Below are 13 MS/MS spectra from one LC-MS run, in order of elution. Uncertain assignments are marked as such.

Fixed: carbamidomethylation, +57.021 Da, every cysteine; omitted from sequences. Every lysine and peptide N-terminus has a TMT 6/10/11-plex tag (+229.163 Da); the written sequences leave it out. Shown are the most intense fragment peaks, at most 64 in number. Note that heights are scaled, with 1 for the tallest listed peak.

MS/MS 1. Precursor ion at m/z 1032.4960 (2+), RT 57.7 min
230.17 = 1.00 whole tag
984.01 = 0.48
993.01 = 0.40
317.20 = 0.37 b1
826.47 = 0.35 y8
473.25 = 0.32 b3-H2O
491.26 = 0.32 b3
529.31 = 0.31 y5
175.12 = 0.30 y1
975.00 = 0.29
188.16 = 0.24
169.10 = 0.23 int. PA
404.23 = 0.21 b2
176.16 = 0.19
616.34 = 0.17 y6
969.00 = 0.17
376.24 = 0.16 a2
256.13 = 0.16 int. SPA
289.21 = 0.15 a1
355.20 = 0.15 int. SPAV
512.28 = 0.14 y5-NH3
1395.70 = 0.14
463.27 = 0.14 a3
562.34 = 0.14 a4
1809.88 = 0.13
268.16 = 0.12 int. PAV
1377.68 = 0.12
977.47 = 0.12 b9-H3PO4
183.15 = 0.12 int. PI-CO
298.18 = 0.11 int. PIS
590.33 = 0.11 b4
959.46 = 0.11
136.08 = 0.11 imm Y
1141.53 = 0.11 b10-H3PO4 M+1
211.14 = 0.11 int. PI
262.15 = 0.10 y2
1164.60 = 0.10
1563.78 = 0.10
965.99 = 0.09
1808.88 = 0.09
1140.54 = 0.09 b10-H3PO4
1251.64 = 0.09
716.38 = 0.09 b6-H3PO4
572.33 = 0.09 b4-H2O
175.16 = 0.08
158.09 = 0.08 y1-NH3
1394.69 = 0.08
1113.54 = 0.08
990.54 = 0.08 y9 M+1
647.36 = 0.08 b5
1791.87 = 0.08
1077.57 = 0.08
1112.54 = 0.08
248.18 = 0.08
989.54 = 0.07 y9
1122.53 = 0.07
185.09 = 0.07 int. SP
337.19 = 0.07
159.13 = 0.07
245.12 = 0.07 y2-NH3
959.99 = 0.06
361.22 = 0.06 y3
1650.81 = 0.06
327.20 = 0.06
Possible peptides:
- SSSVGS[+79.9663]SSSYPISPAVSR (confidence 55%)
- SSSVGSS[+79.9663]SSYPISPAVSR (confidence 15%)
- SSSVGSSS[+79.9663]SYPISPAVSR (confidence 15%)
- SSSVGSSSS[+79.9663]YPISPAVSR (confidence 15%)
Taxon: Homo sapiens; Measured neutral mass: 2062.977 Da

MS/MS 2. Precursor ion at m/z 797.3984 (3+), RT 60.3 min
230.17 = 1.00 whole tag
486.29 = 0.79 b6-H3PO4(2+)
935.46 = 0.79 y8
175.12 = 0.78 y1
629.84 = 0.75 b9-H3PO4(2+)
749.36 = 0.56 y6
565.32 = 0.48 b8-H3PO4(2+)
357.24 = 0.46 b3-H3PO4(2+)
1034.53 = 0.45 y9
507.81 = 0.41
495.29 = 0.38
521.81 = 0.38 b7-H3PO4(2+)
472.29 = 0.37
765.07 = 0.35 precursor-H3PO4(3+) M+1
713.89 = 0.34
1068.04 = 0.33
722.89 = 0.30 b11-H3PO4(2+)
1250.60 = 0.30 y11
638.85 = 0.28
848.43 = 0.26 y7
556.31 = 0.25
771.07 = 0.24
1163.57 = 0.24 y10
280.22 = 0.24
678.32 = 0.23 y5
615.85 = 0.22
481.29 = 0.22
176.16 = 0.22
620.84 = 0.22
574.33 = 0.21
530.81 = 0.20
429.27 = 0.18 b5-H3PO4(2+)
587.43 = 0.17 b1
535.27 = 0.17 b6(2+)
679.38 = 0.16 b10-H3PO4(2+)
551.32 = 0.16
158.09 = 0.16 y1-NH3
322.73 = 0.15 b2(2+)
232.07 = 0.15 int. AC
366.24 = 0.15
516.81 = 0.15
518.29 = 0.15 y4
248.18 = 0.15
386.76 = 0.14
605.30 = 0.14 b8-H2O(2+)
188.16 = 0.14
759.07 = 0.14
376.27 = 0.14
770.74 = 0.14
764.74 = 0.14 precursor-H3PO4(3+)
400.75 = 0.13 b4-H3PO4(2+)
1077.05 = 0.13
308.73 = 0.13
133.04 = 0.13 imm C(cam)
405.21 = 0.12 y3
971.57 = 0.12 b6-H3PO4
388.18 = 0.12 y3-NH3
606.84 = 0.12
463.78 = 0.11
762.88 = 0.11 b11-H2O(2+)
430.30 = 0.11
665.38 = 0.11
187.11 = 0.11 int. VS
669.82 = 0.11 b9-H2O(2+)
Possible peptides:
- KGS[+79.9663]SGNASEVSVACLTER (confidence 55%)
- KGSS[+79.9663]GNASEVSVACLTER (confidence 45%)
Taxon: Homo sapiens; Measured neutral mass: 2389.173 Da

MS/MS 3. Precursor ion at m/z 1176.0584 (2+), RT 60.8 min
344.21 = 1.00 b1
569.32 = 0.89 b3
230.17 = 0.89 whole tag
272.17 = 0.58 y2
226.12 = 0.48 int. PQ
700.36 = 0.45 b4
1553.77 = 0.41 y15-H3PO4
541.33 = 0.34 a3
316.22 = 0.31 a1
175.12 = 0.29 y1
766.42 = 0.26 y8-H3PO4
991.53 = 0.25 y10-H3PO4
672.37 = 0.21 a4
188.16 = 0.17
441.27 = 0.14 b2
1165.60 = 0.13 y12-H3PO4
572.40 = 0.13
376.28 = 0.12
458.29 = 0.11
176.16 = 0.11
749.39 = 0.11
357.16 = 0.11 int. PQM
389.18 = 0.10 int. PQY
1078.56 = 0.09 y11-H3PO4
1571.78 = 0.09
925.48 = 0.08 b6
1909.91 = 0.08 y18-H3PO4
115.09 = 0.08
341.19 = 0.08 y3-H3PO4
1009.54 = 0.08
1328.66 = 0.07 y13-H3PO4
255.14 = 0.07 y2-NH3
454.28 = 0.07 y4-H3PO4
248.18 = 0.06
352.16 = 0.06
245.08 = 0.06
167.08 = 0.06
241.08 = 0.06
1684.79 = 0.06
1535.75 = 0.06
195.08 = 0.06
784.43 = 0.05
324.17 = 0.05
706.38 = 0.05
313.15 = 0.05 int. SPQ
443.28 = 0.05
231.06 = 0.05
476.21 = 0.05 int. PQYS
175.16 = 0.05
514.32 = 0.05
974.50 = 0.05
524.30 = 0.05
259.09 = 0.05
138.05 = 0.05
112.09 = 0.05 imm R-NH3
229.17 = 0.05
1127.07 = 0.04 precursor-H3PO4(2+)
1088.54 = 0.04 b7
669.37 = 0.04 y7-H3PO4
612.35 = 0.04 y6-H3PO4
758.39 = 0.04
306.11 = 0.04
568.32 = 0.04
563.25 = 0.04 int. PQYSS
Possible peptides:
- NPQMPQYSSPQPGSALS[+79.9663]PR (confidence 99%)
PTMs: phosphorylation on S17; Theoretical neutral mass: 2350.0980 Da; Taxon: Homo sapiens; Measured neutral mass: 2350.102 Da

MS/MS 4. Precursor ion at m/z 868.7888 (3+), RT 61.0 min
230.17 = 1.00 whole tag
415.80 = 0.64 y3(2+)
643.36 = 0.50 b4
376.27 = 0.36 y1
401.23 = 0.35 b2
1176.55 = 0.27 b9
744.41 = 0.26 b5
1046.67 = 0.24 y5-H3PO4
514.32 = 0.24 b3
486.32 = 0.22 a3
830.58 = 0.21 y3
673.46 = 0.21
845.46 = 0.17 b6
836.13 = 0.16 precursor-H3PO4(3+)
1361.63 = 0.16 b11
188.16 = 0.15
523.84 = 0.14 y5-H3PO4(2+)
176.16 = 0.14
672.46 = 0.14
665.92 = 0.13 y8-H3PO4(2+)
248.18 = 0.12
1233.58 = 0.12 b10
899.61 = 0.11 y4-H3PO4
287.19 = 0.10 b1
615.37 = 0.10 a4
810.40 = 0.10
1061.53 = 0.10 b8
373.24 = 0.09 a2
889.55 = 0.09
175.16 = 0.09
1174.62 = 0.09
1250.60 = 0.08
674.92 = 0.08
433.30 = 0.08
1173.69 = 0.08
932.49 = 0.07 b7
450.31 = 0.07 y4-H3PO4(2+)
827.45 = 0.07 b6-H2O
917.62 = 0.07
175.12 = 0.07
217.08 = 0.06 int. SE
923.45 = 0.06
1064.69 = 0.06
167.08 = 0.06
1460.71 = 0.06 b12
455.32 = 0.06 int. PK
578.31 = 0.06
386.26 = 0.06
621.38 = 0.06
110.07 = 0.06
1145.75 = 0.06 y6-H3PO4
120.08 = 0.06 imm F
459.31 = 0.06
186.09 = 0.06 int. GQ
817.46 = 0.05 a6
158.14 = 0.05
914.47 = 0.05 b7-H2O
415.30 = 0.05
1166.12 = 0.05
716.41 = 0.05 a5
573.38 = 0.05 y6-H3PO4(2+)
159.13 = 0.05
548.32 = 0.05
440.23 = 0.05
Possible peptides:
- GNIETTSEDGQVFS[+79.9663]PKK (confidence 99%)
PTMs: phosphorylation on S14; Theoretical neutral mass: 2603.3452 Da; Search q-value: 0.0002; Taxon: Homo sapiens; Measured neutral mass: 2603.345 Da

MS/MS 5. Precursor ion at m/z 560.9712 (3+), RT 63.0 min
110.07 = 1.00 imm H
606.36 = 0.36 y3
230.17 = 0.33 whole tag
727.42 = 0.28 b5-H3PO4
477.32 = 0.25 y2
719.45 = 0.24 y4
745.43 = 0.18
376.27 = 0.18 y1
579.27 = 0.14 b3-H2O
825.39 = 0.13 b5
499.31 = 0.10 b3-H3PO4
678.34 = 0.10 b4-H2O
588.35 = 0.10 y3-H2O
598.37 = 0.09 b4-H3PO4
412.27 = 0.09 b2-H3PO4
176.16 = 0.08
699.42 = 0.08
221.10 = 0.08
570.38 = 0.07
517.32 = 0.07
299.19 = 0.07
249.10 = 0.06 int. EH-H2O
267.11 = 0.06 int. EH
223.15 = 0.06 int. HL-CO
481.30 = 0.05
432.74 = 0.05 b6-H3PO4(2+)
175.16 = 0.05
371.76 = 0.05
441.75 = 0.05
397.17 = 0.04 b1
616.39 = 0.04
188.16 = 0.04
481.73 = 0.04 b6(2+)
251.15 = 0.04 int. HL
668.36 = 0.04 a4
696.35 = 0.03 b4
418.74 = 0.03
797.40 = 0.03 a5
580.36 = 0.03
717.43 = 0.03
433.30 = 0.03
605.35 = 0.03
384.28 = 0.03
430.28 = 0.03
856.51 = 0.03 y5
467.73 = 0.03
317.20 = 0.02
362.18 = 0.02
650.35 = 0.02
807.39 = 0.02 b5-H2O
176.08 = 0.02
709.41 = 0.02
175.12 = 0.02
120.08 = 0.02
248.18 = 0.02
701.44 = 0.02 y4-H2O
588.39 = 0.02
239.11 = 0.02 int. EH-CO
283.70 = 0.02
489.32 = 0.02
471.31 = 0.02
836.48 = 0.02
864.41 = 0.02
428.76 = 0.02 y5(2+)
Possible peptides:
- S[+79.9663]LSVEHLETK (confidence 90%)
- SLS[+79.9663]VEHLETK (confidence 10%)
PTMs: phosphorylation on S1; Theoretical neutral mass: 1679.8901 Da; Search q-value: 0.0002; Taxon: Homo sapiens; Measured neutral mass: 1679.892 Da

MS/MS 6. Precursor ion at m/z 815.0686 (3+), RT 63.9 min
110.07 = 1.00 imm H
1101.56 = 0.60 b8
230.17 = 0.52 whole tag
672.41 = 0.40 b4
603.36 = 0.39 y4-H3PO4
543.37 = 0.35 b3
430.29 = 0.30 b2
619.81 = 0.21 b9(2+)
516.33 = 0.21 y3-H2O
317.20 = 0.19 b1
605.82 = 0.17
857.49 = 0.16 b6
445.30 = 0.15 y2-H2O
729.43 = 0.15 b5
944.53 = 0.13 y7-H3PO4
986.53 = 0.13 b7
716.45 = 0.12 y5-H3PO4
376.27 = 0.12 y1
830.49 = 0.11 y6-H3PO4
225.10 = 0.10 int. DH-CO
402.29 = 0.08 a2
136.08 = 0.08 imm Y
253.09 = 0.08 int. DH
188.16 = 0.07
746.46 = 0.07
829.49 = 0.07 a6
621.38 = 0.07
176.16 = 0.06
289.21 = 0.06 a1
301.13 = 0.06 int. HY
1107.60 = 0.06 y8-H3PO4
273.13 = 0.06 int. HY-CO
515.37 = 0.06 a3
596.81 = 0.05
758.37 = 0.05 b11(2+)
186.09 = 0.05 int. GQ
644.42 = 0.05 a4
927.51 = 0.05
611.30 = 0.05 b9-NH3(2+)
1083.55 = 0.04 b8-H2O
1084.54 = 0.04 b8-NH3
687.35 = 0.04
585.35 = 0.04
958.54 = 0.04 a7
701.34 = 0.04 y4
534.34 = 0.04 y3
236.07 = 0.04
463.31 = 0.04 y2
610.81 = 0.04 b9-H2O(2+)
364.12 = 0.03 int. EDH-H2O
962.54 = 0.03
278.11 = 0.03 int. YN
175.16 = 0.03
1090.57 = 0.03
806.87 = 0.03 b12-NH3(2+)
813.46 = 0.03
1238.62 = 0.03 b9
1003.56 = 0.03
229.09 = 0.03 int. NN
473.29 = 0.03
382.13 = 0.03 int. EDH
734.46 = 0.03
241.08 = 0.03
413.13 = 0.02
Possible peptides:
- SLLEGQEDHYNNLS[+79.9663]ASK (confidence 55%)
- SLLEGQEDHYNNLSAS[+79.9663]K (confidence 45%)
Taxon: Homo sapiens; Measured neutral mass: 2442.184 Da

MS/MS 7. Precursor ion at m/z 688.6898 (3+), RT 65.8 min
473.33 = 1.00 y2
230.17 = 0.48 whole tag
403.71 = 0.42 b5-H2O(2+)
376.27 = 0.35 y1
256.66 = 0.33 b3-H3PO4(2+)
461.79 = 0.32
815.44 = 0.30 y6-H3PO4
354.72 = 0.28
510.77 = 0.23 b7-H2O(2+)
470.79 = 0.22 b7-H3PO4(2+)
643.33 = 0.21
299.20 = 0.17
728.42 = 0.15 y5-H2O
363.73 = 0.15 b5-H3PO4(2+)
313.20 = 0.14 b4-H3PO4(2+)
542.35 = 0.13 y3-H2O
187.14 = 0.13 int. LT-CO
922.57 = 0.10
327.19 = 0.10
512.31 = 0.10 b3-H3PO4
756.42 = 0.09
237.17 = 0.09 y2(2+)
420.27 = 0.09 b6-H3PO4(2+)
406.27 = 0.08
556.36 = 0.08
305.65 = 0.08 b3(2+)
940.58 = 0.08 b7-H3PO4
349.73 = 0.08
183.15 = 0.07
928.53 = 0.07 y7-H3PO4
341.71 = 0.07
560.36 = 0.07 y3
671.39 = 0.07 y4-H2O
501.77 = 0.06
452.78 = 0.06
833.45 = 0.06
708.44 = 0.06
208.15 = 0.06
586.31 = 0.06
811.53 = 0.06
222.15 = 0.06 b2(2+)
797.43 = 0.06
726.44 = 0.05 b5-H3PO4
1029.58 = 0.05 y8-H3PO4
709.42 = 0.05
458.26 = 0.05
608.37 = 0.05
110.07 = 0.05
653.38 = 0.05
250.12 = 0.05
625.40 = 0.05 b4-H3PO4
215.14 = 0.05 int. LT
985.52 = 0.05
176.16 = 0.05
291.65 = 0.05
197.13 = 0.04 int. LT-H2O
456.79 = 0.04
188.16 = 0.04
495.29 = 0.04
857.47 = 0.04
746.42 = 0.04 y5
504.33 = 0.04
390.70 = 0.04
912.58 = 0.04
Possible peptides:
- RGS[+79.9663]LTLTIS[+79.9663]GESPK (confidence 55%)
- RGS[+79.9663]LTLTISGES[+79.9663]PK (confidence 45%)
Taxon: Homo sapiens; Measured neutral mass: 2063.048 Da

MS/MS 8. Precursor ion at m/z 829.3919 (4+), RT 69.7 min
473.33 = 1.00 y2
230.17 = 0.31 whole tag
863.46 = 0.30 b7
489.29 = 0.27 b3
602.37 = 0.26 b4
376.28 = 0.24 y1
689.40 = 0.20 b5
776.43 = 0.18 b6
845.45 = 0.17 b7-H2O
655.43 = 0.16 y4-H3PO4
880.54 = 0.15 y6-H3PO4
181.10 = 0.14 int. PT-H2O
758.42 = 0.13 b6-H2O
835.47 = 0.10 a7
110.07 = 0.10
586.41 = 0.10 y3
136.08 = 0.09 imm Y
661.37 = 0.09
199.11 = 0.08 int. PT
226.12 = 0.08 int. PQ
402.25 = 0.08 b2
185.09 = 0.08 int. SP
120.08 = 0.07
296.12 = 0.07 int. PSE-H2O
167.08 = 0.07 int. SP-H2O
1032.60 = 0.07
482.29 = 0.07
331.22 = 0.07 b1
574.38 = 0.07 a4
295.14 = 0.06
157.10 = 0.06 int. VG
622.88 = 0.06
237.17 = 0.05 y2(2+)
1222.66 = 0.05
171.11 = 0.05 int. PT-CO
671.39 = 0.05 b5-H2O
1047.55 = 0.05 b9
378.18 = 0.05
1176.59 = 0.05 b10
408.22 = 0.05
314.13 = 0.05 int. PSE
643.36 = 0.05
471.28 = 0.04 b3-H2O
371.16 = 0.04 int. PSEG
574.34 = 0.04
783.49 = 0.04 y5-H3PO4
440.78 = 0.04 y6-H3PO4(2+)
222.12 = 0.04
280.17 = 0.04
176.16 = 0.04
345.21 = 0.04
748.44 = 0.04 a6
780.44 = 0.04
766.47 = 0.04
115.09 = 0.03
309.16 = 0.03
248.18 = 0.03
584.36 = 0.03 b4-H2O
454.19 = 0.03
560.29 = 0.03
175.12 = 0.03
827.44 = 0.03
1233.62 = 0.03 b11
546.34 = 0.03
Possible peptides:
- TASISSSPSEGT[+79.9663]PTVGSYGCTPQS[+79.9663]LPK (confidence 45%)
- TASISSSPSEGTPTVGSYGCT[+79.9663]PQS[+79.9663]LPK (confidence 25%)
- TASISSSPSEGTPTVGS[+79.9663]YGCTPQS[+79.9663]LPK (confidence 10%)
- TASISSSPSEGTPTVGSY[+79.9663]GCTPQS[+79.9663]LPK (confidence 10%)
Taxon: Homo sapiens; Measured neutral mass: 3313.538 Da

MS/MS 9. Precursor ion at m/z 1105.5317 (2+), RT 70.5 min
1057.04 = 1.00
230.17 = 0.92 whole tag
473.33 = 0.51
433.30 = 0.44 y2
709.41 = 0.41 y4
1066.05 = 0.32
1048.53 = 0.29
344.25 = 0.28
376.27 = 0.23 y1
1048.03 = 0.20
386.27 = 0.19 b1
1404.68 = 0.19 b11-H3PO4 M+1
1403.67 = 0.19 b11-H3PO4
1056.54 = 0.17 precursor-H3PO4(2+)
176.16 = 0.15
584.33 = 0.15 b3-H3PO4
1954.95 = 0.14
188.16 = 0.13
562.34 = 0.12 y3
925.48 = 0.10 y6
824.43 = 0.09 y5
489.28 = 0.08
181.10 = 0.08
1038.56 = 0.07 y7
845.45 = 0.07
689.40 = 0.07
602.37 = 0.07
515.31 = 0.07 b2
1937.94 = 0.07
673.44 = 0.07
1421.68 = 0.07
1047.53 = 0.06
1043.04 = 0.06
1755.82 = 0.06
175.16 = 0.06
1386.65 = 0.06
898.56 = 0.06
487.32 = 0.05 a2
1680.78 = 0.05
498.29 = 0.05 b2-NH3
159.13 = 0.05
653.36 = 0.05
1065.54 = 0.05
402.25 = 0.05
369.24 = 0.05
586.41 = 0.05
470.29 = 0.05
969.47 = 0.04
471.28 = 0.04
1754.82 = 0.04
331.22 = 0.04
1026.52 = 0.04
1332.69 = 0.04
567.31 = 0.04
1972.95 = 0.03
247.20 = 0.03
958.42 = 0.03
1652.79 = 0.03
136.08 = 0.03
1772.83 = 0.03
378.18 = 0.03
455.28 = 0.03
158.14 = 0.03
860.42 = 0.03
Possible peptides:
- RES[+79.9663]CGSSVLTDFEGK (confidence 50%)
- RESCGS[+79.9663]SVLTDFEGK (confidence 25%)
- RESCGSS[+79.9663]VLTDFEGK (confidence 25%)
Taxon: Homo sapiens; Measured neutral mass: 2209.049 Da

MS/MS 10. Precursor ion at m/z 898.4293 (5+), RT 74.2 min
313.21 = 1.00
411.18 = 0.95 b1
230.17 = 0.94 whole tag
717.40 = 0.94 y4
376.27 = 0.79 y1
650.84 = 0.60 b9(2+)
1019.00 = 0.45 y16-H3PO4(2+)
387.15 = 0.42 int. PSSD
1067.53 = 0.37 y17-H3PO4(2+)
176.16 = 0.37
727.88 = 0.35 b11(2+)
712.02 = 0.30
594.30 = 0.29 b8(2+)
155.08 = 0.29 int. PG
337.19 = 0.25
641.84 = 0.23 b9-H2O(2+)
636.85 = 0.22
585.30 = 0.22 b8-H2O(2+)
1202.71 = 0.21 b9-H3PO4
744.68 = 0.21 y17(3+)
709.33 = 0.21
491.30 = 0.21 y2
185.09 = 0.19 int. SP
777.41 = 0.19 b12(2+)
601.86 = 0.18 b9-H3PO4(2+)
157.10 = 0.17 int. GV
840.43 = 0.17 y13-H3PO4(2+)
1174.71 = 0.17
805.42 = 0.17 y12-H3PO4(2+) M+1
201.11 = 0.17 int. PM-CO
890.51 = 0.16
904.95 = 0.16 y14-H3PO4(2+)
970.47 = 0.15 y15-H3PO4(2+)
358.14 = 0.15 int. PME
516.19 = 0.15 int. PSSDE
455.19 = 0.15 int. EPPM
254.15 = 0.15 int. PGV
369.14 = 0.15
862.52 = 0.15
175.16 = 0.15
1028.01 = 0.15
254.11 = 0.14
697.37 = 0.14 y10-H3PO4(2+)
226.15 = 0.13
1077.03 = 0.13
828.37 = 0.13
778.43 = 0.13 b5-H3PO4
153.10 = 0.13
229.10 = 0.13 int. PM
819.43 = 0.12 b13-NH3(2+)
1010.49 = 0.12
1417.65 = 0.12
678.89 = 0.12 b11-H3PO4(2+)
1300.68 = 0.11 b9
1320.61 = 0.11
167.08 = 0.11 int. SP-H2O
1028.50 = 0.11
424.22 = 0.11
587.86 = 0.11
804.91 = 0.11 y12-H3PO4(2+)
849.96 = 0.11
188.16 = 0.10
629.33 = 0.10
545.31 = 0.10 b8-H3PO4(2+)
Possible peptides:
- T[+79.9663]PPRDLPTIPGVTSPSSDEPPMEASQSHLRNS[+79.9663]PEDK (confidence 80%)
- T[+79.9663]PPRDLPTIPGVTSPSSDEPPMEASQS[+79.9663]HLRNSPEDK (confidence 10%)
Taxon: Homo sapiens; Measured neutral mass: 4487.110 Da

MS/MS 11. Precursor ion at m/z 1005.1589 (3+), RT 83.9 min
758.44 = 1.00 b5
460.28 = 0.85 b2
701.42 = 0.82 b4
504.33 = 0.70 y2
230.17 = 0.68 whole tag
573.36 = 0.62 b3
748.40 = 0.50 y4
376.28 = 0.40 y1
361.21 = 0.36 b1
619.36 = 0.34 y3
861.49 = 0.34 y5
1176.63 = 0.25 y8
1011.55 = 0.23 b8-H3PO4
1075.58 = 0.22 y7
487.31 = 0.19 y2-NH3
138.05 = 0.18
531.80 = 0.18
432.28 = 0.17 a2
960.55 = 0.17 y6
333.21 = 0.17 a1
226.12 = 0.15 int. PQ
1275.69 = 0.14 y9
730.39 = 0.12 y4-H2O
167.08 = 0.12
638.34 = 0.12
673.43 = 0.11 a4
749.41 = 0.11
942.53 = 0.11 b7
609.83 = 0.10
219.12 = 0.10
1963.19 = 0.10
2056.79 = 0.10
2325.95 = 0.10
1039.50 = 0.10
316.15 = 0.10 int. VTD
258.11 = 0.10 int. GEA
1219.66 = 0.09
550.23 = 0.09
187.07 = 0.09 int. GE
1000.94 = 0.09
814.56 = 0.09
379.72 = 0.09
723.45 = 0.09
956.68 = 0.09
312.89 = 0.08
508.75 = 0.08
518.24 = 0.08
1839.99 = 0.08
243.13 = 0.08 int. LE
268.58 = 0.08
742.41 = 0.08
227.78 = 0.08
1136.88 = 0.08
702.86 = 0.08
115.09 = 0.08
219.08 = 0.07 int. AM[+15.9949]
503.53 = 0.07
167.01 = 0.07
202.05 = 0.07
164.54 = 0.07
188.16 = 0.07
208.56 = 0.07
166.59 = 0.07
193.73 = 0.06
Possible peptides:
- MVIQGPSS[+79.9663]PQGEAM[+15.9949]VTDVLEDQK (confidence 98%)
PTMs: phosphorylation on S8 and oxidation on M14; Theoretical neutral mass: 3012.4591 Da; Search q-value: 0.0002; Taxon: Homo sapiens; Measured neutral mass: 3012.455 Da

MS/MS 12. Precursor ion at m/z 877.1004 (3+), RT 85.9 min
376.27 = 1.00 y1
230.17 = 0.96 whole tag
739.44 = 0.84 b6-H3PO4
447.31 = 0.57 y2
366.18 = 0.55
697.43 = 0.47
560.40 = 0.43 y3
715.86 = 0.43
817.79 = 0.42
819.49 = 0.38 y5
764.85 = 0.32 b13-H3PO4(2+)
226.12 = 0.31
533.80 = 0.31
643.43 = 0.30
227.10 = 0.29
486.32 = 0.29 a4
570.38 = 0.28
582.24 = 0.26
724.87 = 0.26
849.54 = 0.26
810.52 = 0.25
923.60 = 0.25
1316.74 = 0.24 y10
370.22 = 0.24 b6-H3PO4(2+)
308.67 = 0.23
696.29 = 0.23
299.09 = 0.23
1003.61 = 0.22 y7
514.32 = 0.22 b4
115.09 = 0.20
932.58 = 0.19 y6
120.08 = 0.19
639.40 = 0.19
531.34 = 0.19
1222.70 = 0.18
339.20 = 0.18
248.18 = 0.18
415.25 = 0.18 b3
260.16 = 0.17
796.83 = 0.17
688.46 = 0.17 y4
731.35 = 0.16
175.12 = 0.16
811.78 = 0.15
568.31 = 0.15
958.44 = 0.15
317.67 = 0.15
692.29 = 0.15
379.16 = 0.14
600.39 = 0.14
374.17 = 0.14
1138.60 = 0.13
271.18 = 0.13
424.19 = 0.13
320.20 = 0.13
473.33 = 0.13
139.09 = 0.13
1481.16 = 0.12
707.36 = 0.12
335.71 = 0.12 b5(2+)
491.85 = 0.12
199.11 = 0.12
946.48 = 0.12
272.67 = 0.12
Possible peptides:
- GAGVRS[+79.9663]PPDS[+79.9663]PTDALMQLAK (confidence 70%)
- GAGVRS[+79.9663]PPDSPT[+79.9663]DALMQLAK (confidence 15%)
- GAGVRSPPDS[+79.9663]PT[+79.9663]DALMQLAK (confidence 10%)
Taxon: Homo sapiens; Measured neutral mass: 2628.279 Da

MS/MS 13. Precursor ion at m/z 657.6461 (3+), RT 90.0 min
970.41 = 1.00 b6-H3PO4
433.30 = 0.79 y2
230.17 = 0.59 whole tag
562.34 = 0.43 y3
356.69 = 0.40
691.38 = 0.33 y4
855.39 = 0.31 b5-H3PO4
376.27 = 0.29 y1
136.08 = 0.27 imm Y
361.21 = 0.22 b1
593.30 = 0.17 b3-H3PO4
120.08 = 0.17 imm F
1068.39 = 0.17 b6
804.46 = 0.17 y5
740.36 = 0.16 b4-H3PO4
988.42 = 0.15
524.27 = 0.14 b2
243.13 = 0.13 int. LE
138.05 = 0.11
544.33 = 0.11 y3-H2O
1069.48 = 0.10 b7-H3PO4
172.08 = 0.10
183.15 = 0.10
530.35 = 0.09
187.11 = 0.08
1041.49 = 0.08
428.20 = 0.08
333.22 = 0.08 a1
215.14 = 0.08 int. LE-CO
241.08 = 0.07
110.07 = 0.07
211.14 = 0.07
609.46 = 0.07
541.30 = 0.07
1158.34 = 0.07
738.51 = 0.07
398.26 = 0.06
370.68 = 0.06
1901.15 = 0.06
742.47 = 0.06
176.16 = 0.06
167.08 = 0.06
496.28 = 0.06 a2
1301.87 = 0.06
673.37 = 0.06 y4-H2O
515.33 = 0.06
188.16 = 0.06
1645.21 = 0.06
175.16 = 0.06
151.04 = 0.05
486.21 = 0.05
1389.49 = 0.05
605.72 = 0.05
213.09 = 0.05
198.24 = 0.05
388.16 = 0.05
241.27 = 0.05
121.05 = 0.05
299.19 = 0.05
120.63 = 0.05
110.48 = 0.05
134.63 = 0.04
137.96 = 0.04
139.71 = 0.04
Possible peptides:
- MYS[+79.9663]FDDVLEEGK (confidence 99%)
PTMs: phosphorylation on S3; Theoretical neutral mass: 1969.9150 Da; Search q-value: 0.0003; Taxon: Homo sapiens; Measured neutral mass: 1969.916 Da

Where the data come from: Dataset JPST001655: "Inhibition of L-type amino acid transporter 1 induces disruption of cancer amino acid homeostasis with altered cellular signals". The biological material was derived from Homo sapiens. Sample conditions: material: biliary tract cancer cells; strain: KKU-213; time: 30 min; extract: Fe(III)-IMAC phosphopeptide enrichment. The protein sample was treated with trypsin for digestion. Recorded on Q Exactive.